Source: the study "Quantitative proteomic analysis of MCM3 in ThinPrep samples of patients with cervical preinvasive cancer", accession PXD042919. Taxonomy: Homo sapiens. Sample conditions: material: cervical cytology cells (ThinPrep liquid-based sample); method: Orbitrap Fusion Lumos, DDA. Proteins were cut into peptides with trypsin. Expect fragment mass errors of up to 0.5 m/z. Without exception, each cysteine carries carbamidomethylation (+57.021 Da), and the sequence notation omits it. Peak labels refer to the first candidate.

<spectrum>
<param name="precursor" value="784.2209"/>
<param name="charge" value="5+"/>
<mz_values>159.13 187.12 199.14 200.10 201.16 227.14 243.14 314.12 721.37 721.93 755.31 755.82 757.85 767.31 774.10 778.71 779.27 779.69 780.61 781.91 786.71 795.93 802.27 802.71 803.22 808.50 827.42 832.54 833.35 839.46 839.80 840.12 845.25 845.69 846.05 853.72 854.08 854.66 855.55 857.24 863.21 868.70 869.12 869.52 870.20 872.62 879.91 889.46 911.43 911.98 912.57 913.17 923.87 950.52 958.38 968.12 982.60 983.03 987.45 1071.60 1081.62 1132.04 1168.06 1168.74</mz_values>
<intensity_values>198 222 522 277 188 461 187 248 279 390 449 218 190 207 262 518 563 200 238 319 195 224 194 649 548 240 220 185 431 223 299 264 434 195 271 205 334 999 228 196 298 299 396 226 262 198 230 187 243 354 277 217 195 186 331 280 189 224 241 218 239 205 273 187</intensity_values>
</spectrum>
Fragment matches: a2 199.14; b2 227.14; b3 314.12; y21³⁺ 755.31; y22³⁺ 778.71; y23³⁺ 802.71; b8 827.42; y8 832.54; y24³⁺ 845.25; y15²⁺ 854.08; y25³⁺ 869.12; y16²⁺ 911.43; b9 958.38; y17²⁺ 968.12; b20-H2O²⁺ 983.03; y28³⁺ 987.45; b10 1071.60; y20²⁺ 1081.62; y21²⁺ 1132.04; y22²⁺ 1168.06
Best candidate: LISPESTVMLLEAQAATGGIIDPHRNEKLTVDSAIAR
Probability: 90%
Modified residues: none
Elemental formula: C169H286N48O56S
Theoretical neutral mass: 3916.0728 Da
Precursor error: -1.2 ppm
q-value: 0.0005
From protein: Desmoplakin (DSP, P15924)
Protein positions: 2039-2075
Observed mass: 3916.068 Da
Order not shown by the fragments: P4-V8, L11-E12, G18-I20, P23-L29, T30-R37